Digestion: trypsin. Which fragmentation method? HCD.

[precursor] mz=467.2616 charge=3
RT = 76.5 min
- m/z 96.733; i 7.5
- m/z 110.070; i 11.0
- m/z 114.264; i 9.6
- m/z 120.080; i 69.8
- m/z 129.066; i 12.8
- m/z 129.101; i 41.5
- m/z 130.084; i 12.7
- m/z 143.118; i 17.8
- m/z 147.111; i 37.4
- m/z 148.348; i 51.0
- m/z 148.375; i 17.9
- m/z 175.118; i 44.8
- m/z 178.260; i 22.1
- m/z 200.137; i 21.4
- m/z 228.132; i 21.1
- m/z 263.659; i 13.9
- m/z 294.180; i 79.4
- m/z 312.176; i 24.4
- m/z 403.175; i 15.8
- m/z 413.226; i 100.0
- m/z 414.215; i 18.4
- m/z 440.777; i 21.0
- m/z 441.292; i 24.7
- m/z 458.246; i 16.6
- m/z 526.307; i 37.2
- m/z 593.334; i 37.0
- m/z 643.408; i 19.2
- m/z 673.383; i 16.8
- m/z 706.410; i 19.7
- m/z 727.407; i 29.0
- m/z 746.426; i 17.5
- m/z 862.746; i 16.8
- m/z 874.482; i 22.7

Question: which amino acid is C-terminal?
Arginine, R.

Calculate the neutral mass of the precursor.
Mass (neutral) 1398.763 Da, computed as (m/z − 1.00728) × 3.

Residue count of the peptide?
12 amino acid residues.

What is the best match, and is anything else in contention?
GALKVEEFITHR
How sure: very strong

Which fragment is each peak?
413.23: y3
120.08: immonium F
175.12: y1
526.31: y4
727.41: b7
312.18: y2
874.48: b8
673.38: y5
263.66: y4^2
129.07: b2
110.07: immonium H

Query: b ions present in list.
b2, b7 and b8.

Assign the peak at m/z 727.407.
Ion: b7. m/z: 727.407. Corresponds to the first 7 residues (GALKVEE), charge 1+.

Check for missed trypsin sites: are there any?
1, C-terminal to K4.